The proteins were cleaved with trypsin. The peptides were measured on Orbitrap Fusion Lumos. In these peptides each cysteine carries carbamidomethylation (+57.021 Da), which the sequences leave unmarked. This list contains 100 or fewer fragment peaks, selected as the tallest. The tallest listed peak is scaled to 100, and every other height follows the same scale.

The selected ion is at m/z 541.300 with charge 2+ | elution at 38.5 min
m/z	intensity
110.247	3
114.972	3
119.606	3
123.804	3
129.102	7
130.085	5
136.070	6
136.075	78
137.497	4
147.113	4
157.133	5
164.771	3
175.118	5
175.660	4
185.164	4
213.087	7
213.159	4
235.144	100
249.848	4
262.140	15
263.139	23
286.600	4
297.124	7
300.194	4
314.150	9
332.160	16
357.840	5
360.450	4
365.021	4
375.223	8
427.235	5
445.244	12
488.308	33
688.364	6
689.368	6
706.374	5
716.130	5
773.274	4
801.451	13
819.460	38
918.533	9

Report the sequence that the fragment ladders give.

The precursor, m/z 541.300 with charge state 2+, has neutral mass 1080.585 Da.

y series, C-terminal end first, starting from the mass of water plus a proton (19.018):
y1 147.113: +128.095 = K
y2 262.140: +115.027 = D
y3 375.223: +113.083 = L/I
y4 488.308: +113.085 = L/I
y? 706.374: +218.066 = a gap that fits A + M(+15.99), or M + S (order open)
y? 819.460: +113.086 = L/I
y? 918.533: +99.073 = V
Last y ion to whole peptide (MH+): 163.06 = Y

These singly charged ions give only part of the sequence: YVL[gap 218.066]LLDK. I and L are not distinguished.

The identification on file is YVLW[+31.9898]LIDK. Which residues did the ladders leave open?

- W[+31.9898]: calculated 218.069, observed 218.066
The peptide's calculated mass is 1080.586 Da.

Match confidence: 90%
Fragment annotation: 129.102: y1-H2O; 130.085: y1-NH3; 136.075: imm Y; 147.113: y1; 185.164: VL-CO internal; 213.159: VL internal; 235.144: a2; 262.140: y2; 263.139: b2; 332.160: LW[+31.9898] internal; 375.223: y3; 445.244: LW[+31.9898]L internal; 488.308: y4; 688.364: y5-H2O; 689.368: b5-H2O; 706.374: y5; 801.451: y6-H2O; 819.460: y6; 918.533: y7